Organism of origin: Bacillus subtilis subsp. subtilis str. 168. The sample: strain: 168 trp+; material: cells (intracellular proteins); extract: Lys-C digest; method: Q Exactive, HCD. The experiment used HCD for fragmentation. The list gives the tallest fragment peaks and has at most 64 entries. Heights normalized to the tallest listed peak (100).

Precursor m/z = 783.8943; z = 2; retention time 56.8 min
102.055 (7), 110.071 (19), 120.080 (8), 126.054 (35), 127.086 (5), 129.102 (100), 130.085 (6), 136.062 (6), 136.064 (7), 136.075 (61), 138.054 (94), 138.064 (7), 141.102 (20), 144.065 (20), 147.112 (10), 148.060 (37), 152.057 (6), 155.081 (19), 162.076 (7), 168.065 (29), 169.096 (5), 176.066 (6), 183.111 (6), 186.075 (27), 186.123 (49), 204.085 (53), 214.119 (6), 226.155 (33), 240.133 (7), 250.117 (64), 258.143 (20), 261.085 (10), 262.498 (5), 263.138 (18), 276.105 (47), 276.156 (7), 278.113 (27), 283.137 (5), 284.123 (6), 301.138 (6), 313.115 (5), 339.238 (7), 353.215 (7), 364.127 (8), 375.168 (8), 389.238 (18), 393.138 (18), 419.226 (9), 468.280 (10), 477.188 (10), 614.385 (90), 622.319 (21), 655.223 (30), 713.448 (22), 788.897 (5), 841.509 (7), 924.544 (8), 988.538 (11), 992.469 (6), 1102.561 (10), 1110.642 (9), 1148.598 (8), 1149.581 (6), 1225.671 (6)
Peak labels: 129.102 y1-H2O | 614.385 y5 | 250.117 a2 | 136.075 Imm-Y | 278.113 b2 | 713.448 y6 | 258.143 y2-H2O | 393.138 b3 | 389.238 y3 | 988.538 y8 | 147.112 y1 | 261.085 b2-NH3 | 468.280 int PKIE | 1110.642 y10-CH4SO | 375.168 int VM(ox)Q | 924.544 y8-CH4SO | 841.509 y7 | 276.156 y2 | 339.238 int PKI | 102.055 Imm-E | 130.085 y1-NH3 | 1225.671 y11-CH4SO
Call: NYDSVM(ox)QVPKIEK (high)
Mods: oxidation on M6; Calculated mass: 1565.7759 Da; Precursor mass error: -1.2 ppm; Matched intensity: 42%; Bond coverage: 9 of 12; From protein: Large ribosomal subunit protein uL5 (rplE, P12877); Organism: Bacillus subtilis; Neutral mass: 1565.774 Da